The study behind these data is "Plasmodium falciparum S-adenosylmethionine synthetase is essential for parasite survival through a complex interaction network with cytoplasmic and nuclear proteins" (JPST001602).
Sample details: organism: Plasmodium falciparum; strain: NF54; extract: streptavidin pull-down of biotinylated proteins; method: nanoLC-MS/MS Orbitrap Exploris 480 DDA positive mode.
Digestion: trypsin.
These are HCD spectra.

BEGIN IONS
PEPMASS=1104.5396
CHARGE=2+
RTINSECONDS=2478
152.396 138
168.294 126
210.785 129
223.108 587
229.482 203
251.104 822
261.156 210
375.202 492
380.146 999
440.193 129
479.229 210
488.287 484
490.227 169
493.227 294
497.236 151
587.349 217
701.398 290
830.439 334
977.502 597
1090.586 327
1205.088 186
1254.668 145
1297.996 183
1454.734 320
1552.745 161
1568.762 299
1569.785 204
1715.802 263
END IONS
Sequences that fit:
* SYELFNSNYIFENVINNK (0.99)
Precursor error: +5.0 ppm; Measured neutral mass: 2207.065 Da; Order not fixed by the main ion series: S1-Y2, S7-Y9, N17-K18
Ions assigned: 261.156 y2, 375.202 y3, 488.287 y4, 587.349 y5, 701.398 y6, 830.439 y7, 977.502 y8, 1090.586 y9, 1454.734 y12, 1568.762 y13, 251.104 b2, 380.146 b3, 493.227 b4, 223.108 a2, 490.227 int(FENV)